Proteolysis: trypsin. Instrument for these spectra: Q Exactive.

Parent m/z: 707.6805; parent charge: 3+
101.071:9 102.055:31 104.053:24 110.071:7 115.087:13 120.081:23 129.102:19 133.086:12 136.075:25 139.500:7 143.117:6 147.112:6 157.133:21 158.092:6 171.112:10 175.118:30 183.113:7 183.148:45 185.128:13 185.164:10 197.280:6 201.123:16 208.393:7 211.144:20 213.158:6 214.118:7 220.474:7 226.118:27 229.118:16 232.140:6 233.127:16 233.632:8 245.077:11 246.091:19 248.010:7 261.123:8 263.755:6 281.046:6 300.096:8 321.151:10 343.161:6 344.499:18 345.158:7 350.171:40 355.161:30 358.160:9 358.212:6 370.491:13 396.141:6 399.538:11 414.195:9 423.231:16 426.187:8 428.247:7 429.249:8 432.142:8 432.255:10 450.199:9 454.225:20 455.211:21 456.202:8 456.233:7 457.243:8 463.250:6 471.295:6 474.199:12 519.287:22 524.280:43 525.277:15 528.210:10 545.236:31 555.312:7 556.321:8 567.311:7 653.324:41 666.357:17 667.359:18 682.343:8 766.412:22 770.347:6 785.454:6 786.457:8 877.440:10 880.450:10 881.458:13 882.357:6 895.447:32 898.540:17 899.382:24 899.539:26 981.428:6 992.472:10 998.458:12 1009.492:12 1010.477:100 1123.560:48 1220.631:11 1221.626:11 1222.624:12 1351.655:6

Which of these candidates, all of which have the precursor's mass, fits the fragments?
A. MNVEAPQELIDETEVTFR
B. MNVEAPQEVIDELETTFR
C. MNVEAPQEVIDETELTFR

B

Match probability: 99%
Peak annotations:
| m/z | ion |
|---|---|
| 101.071 | imm. Q |
| 102.055 | imm. E |
| 104.053 | imm. M |
| 120.081 | imm. F |
| 158.092 | y1-NH3 |
| 175.118 | y1 |
| 246.091 | b2 |
| 343.161 | int(NVE) |
| 345.158 | b3 |
| 350.171 | int(TTF) |
| 355.161 | int(PQE) |
| 358.160 | int(IDE) |
| 414.195 | int(NVEA) |
| 423.231 | y3 |
| 454.225 | int(PQEV) |
| 474.199 | b4 |
| 524.280 | y4 |
| 528.210 | b5-NH3 |
| 545.236 | b5 |
| 567.311 | int(PQEVI) |
| 653.324 | y5 |
| 766.412 | y6 |
| 770.347 | b7 |
| 877.440 | y7-H2O |
| 882.357 | b8-NH3 |
| 895.447 | y7 |
| 899.382 | b8 |
| 981.428 | b9-NH3 |
| 992.472 | y8-H2O |
| 998.458 | b9 |
| 1010.477 | y8 |
| 1123.560 | y9 |
| 1222.624 | y10 |
| 1351.655 | y11 |